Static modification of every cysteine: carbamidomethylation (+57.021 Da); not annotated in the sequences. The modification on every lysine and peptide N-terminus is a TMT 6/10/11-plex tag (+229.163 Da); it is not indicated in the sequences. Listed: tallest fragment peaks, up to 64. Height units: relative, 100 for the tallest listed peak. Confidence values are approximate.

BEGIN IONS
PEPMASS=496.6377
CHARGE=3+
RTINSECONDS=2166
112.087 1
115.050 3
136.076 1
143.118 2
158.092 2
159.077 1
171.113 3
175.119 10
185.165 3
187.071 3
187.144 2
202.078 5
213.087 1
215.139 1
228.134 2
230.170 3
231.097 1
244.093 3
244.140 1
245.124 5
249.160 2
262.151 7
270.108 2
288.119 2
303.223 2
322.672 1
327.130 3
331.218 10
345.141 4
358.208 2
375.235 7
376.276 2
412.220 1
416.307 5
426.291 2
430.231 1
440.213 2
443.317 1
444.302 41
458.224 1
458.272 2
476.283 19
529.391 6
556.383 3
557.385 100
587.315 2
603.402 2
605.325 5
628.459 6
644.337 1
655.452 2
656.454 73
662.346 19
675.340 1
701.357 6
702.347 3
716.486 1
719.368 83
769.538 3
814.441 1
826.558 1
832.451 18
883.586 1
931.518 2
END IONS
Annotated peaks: {"175.119": "y1", "262.151": "y2", "375.235": "y3", "476.283": "y4", "605.325": "y5", "662.346": "y6", "719.368": "y7", "832.451": "y8", "931.518": "y9", "331.218": "b1", "444.302": "b2", "557.385": "b3", "656.454": "b4", "769.538": "b5", "826.558": "b6", "883.586": "b7", "158.092": "y1-NH3", "244.140": "y2-H2O", "245.124": "y2-NH3", "358.208": "y3-NH3", "458.272": "y4-H2O", "587.315": "y5-H2O", "644.337": "y6-H2O", "322.672": "y6-H2O 2+", "701.357": "y7-H2O", "702.347": "y7-NH3", "814.441": "y8-H2O", "426.291": "b2-H2O", "303.223": "a1", "416.307": "a2", "529.391": "a3", "628.459": "a4", "115.050": "internal-GG", "143.118": "internal-IG-CO", "159.077": "internal-GE-CO", "171.113": "internal-IG", "187.071": "internal-GE", "187.144": "internal-TL-CO", "213.087": "internal-ET-H2O", "215.139": "internal-TL", "228.134": "internal-IGG", "231.097": "internal-ET", "244.093": "internal-GGE", "270.108": "internal-GET-H2O", "288.119": "internal-GET", "345.141": "internal-GGET", "112.087": "R-NH3 immonium", "230.170": "intact tag"}
Candidates, best first: {"TILVIGGETLSR": "99%"}
PTMs: only the fixed ones | Chemical formula: C63[13C]4H119N16[15N]O20 | Calculated mass: 1486.8922 Da | Mass error: -0.6 ppm | Share of listed intensity explained: 93% | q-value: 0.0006

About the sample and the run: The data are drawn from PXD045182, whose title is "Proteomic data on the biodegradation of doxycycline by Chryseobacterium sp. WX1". Organism(s): Chryseobacterium sp. P567. The protease here was trypsin. Mass spectrometer Orbitrap Exploris 480, fragmentation HCD.